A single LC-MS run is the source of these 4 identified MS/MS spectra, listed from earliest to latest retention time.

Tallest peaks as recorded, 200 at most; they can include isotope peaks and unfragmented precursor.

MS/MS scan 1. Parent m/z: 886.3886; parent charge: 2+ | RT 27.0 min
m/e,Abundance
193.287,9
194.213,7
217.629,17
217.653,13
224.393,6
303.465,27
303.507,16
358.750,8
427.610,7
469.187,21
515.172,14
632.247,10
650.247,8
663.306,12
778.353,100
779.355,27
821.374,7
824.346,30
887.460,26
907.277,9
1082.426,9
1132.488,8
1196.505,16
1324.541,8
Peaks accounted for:
- 663.31: y6
- 821.37: y8
- 1324.54: y12
- 1196.51: b12
Putative IDs:
- SAFAAQNM[Oxidation]NSASTNGER - highly likely, 90%
Elemental formula: C69H110N24O29S
Calculated mass: 1770.7591 Da
Error: +2.0 ppm
Backbone bonds with an ion: 4 of 16
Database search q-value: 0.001
Protein's organism: Drosophila melanogaster

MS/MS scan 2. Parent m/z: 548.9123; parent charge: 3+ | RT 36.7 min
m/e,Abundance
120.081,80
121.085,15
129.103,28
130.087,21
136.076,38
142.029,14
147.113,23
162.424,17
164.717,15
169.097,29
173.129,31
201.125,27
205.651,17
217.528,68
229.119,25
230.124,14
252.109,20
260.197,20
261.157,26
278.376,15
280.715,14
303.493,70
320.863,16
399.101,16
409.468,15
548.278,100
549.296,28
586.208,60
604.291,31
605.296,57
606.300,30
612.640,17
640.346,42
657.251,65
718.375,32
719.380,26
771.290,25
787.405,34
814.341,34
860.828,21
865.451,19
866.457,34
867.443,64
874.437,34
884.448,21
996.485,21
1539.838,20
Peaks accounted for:
- 147.11: y1
- 260.20: y2
- 640.35: y5
- 787.41: y6
- 874.44: y7
- 586.21: b4
- 657.25: b5
- 771.29: b6
- 129.10: y1-H2O
- 130.09: y1-NH3
- 120.08: F immonium
- 121.09: F immonium isotope
Putative IDs:
- HM[Oxidation]WDANSFENHIK - almost certain, 99%
Elemental formula: C72H101N21O22S
Calculated mass: 1643.7151 Da
Error: -0.0 ppm
Backbone bonds with an ion: 7 of 12
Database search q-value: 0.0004

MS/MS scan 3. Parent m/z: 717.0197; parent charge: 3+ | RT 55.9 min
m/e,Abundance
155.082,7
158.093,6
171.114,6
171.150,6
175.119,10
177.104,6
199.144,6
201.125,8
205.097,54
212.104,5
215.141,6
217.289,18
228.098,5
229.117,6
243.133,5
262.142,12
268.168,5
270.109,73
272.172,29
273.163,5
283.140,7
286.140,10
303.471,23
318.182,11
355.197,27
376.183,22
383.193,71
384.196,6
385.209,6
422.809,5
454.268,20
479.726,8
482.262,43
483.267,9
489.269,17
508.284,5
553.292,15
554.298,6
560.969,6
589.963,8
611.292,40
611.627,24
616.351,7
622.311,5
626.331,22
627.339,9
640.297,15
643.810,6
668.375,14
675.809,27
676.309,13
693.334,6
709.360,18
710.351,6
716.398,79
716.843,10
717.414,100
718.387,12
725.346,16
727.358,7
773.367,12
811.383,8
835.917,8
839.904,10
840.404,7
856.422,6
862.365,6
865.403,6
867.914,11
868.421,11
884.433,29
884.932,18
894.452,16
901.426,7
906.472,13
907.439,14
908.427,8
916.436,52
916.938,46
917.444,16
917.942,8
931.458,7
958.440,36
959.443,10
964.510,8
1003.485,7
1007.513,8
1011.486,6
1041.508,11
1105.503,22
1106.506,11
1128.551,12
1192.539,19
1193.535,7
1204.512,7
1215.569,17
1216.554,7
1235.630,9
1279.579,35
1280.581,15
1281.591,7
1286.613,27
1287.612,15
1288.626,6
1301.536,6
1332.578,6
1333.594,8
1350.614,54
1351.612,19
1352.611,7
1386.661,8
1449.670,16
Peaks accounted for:
- 262.14: y2
- 376.18: y3
- 489.27: y4
- 626.33: y5
- 773.37: y6
- 901.43: y7
- 958.44: y8
- 479.73: y8^2+
- 1105.50: y9
- 1192.54: y10
- 1279.58: y11
- 640.30: y11^2+
- 1350.61: y12
- 675.81: y12^2+
- 1449.67: y13
- 725.35: y13^2+
- 867.91: y16^2+
- 916.44: y17^2+
- 611.29: y17^3+
- 205.10: b2
- 318.18: b3
- 709.36: y6-CH4SO
- 894.45: y8-CH4SO
- 1041.51: y9-CH4SO
- 1128.55: y10-CH4SO
- 1286.61: y12-CH4SO
- 1333.59: y12-NH3
- 643.81: y12-CH4SO^2+
- 835.92: y16-CH4SO^2+
- 884.43: y17-CH4SO^2+
- 907.44: y17-H2O^2+
- 177.10: a2
- 268.17: GLP internal
- 270.11: PGD internal
- 286.14: GDL internal
- 383.19: LPGD internal
- 385.21: GDLV internal
- 482.26: PGDLV internal
- 384.20: LPGD internal isotope
- 483.27: PGDLV internal isotope
- 611.63: y17^3+ isotope
- 627.34: y5 isotope
- 676.31: y12^2+ isotope
- 868.42: y16^2+ isotope
- 884.93: y17-CH4SO^2+ isotope
- 916.94: y17^2+ isotope
- 917.44: y17^2+ 2nd isotope
- 917.94: y17^2+ 3rd isotope
- 959.44: y8 isotope
- 1106.51: y9 isotope
- 1193.54: y10 isotope
- 1280.58: y11 isotope
- 1281.59: y11 2nd isotope
- 1287.61: y12-CH4SO isotope
- 1288.63: y12-CH4SO 2nd isotope
- 1351.61: y12 isotope
- 1352.61: y12 2nd isotope
Putative IDs:
- FGLPGDLVASSFGQM[Oxidation]HLNDK - almost certain, 99%
Elemental formula: C95H145N25O30S
Calculated mass: 2148.0310 Da
Error: +2.9 ppm
Backbone bonds with an ion: 15 of 19
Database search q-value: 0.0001

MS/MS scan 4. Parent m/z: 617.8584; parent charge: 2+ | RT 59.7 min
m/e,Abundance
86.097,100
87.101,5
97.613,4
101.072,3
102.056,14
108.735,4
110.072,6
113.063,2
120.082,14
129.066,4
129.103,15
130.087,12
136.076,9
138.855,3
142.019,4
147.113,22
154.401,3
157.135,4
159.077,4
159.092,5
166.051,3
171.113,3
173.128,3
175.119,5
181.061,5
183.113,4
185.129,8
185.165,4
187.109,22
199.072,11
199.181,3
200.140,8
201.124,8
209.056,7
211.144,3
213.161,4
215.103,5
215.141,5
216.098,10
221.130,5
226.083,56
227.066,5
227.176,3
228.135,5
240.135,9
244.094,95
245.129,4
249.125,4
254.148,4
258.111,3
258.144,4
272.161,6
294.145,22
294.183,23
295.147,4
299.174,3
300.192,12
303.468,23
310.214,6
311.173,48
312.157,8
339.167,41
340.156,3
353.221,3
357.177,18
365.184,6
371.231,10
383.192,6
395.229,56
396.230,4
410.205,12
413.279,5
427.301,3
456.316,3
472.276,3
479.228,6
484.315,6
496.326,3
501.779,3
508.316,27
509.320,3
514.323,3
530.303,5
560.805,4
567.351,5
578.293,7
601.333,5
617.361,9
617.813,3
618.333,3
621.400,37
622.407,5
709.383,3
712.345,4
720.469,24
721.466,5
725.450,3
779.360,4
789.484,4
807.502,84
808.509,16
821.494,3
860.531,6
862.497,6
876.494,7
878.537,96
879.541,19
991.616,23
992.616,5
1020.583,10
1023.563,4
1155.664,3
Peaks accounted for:
- 147.11: y1
- 294.18: y2
- 395.23: y3
- 508.32: y4
- 621.40: y5
- 720.47: y6
- 807.50: y7
- 878.54: y8
- 991.62: y9
- 244.09: b2
- 357.18: b3
- 129.10: y1-H2O
- 130.09: y1-NH3
- 789.48: y7-H2O
- 860.53: y8-H2O
- 226.08: b2-H2O
- 227.07: b2-NH3
- 339.17: b3-H2O
- 340.16: b3-NH3
- 410.21: b4-H2O
- 709.38: b7-H2O
- 102.06: a1
- 216.10: a2
- 157.14: IA-CO internal
- 159.08: AS internal
- 185.13: IA internal
- 185.17: VL-CO internal
- 187.11: SV internal
- 199.18: LI-CO internal
- 200.14: NI-CO internal
- 213.16: VL internal
- 215.14: IT internal
- 221.13: TF-CO internal
- 227.18: LI internal
- 228.14: NI internal
- 240.14: ASV-H2O internal
- 249.13: TF internal
- 258.14: ASV internal
- 272.16: IAS internal
- 299.17: NIA internal
- 300.19: SVL internal
- 371.23: IASV internal
- 413.28: SVLI internal
- 86.10: L/I immonium
- 120.08: F immonium
- 87.10: L/I immonium isotope
- 396.23: y3 isotope
- 509.32: y4 isotope
- 622.41: y5 isotope
- 721.47: y6 isotope
- 808.51: y7 isotope
- 879.54: y8 isotope
- 992.62: y9 isotope
Putative IDs:
- ENIASVLITFK - almost certain, 99%
Elemental formula: C57H95N13O17
Calculated mass: 1233.6969 Da
Error: +4.3 ppm
Backbone bonds with an ion: 9 of 10
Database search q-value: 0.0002
Protein's organism: Drosophila melanogaster

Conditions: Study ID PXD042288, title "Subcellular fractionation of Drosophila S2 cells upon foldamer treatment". Sample origin: Drosophila melanogaster. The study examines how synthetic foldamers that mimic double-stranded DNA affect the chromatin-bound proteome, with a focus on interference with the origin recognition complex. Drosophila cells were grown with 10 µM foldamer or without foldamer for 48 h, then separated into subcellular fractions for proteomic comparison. The sample: material: cultured cells; medium: Schneider's Drosophila medium; time: 48 h. Protease: trypsin. Run on Q Exactive HF, fragmented with HCD.